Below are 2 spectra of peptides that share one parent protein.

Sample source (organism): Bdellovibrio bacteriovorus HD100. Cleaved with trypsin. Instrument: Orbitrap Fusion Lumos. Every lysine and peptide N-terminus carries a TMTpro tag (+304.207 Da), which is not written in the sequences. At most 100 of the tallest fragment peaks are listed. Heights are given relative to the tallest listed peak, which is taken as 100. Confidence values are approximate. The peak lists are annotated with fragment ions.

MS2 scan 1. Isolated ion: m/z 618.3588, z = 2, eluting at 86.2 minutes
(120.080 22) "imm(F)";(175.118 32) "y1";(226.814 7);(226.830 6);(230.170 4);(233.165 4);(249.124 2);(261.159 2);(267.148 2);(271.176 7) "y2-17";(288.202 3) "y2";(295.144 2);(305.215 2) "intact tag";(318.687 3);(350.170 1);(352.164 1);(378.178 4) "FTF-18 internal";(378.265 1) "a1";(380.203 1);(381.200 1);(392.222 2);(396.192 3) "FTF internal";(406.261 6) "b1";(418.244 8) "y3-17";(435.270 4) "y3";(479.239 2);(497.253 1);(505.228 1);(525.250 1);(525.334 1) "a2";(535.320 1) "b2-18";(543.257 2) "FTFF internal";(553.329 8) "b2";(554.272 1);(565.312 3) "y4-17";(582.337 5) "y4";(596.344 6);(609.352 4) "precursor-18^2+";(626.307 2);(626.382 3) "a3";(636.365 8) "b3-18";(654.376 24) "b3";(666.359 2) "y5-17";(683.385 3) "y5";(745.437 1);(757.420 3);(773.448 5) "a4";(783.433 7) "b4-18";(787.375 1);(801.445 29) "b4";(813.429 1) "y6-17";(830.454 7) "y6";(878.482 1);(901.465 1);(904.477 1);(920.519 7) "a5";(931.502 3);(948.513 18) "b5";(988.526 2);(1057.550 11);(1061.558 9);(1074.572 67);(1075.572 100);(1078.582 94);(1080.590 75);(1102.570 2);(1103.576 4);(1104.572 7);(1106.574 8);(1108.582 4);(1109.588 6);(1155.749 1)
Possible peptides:
1. TFTFFLR	very strong

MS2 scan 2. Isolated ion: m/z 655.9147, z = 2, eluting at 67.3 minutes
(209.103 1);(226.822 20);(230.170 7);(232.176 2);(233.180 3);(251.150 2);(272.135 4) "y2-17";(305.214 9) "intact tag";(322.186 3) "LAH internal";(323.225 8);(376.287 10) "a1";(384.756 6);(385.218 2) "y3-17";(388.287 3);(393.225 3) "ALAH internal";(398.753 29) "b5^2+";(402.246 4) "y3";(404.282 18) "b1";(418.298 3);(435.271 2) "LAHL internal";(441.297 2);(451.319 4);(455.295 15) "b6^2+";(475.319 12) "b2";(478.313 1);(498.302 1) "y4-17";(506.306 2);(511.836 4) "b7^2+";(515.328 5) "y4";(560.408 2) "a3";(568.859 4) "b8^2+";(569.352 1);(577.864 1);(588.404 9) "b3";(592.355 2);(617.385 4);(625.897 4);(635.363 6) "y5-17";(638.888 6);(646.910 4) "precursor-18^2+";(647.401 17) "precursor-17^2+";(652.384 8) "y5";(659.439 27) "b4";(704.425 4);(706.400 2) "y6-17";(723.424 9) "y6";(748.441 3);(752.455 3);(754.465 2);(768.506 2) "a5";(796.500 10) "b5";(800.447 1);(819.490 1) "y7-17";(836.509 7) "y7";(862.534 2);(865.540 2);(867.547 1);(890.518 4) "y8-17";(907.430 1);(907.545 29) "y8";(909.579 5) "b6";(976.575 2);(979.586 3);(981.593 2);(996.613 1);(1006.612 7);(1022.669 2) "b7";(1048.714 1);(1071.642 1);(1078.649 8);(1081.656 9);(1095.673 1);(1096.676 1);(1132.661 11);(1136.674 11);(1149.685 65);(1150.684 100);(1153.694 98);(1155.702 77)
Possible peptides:
1. VALAHLLNR	very strong

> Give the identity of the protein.
ABC-type Dipeptide transport protein, periplasmic (dppA, Q6MQU9).

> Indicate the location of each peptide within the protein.
TFTFFLR (92-98), VALAHLLNR (305-313).

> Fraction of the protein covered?
The sequence coverage is 16 of 540 residues, equal to 3%.